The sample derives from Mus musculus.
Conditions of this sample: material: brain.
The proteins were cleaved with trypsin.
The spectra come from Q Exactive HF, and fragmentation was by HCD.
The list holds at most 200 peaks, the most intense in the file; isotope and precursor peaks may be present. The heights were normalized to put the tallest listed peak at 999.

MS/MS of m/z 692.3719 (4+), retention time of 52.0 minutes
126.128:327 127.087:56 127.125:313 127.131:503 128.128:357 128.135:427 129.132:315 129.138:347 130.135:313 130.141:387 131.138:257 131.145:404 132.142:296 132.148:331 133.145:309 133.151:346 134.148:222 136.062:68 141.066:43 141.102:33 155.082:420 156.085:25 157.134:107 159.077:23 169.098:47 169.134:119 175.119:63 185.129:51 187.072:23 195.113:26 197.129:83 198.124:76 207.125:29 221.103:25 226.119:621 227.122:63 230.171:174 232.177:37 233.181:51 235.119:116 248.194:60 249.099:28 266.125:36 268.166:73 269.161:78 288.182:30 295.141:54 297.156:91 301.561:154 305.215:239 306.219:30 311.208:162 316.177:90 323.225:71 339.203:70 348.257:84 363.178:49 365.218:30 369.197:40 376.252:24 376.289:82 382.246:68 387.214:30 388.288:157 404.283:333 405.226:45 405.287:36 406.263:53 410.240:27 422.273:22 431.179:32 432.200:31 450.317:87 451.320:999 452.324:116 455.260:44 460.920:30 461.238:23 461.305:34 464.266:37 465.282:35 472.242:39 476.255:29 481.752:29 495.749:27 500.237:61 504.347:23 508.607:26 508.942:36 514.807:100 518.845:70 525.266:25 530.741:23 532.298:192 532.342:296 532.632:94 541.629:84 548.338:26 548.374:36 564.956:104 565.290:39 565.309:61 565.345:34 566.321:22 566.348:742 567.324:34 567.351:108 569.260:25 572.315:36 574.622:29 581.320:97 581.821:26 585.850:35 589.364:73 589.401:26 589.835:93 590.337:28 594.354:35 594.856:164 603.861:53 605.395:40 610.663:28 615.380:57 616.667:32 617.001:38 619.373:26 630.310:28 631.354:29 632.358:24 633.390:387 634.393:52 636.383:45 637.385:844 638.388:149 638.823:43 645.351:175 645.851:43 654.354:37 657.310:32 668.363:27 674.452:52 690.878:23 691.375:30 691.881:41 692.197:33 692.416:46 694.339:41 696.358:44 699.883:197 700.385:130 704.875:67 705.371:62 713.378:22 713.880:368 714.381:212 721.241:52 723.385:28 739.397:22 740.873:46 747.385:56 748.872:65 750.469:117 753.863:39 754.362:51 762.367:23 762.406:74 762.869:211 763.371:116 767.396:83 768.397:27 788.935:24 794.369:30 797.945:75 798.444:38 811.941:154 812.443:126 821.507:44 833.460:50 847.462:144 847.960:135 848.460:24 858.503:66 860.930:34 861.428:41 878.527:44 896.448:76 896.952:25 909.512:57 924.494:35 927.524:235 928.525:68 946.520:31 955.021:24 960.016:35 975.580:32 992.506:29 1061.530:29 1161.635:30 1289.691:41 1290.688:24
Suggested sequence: [+304.2071]-VQTPQS[+79.9663]PHQHPVAPGAIADK[+304.2071]
Probability: 99%
Modified residues: a TMTpro tag on the N-terminus, phosphorylation on S6 and a TMTpro tag on K20
Chemical formula: C107[13C]14H195N30[15N]4O37P
Calculated mass: 2765.4511 Da
Matched intensity: 74%
Observed mass: 2765.458 Da
Fragment assignments: 126.13 reporter ion, 127.09 internal PG-CO, 127.13 reporter ion, 127.13 reporter ion, 128.13 reporter ion, 128.14 reporter ion, 129.13 reporter ion, 129.14 reporter ion, 130.14 reporter ion, 130.14 reporter ion, 131.14 reporter ion, 131.15 reporter ion, 132.14 reporter ion, 132.15 reporter ion, 133.15 reporter ion, 133.15 reporter ion, 134.15 reporter ion, 141.10 internal AP-CO, 155.08 internal PG, 156.09 internal PG 13C, 157.13 internal AI-CO, 159.08 internal AD-CO, 169.10 internal AP, 169.13 internal PV-CO, 185.13 internal AI, 187.07 internal AD, 197.13 internal PV, 198.12 internal PQ-CO, 207.13 internal PH-CO, 226.12 internal PQ, 227.12 internal PQ 13C, 235.12 internal PH, 266.13 internal HQ, 268.17 internal PVA, 297.16 internal APGA, 305.22 intact tag, 306.22 intact tag 13C, 339.20 internal PGAI, 363.18 internal PHQ, 365.22 internal PVAP, 376.29 a1, 404.28 b1, 405.23 internal HPVA, 405.29 b1 13C, 410.24 internal PGAIA, 451.32 y1, 452.32 y1 13C, 500.24 internal PHQH, 504.35 a2, 514.81 y8-H2O^2+, 525.27 internal PGAIAD, 532.34 b2, 548.34 y2-H2O, 566.35 y2, 567.35 y2 13C, 605.40 a3, 615.38 b3-H2O, 619.37 y3-H2O, 630.31 b8^2+, 633.39 b3, 634.39 b3 13C, 637.39 y3, 638.39 y3 13C, 645.35 b9-H3PO4^2+, 645.85 b9-H3PO4^2+ 13C, 694.34 b9^2+, 696.36 internal PHQHPV, 713.88 b10-H3PO4^2+, 714.38 b10-H3PO4^2+ 13C, 750.47 y4, 753.86 b10-H2O^2+, 754.36 b10-NH3^2+, 762.41 b11-H3PO4^2+, 762.87 b10^2+, 763.37 b10^2+ 13C, 811.94 b12-H3PO4^2+, 812.44 b12-H3PO4^2+ 13C, 821.51 y5, 847.46 b13-H3PO4^2+, 847.96 b13-H3PO4^2+ 13C, 848.46 b13-H3PO4^2+ 13C2, 858.50 b5, 860.93 b12^2+, 861.43 b12^2+ 13C, 878.53 y6, 896.45 b13^2+, 896.95 b13^2+ 13C, 924.49 b15-H3PO4^2+, 927.52 b6-H3PO4, 928.53 b6-H3PO4 13C, 960.02 b16-H3PO4^2+, 975.58 y7, 1161.64 b8-H3PO4, 1289.69 b9-H3PO4, 1290.69 b9-H3PO4 13C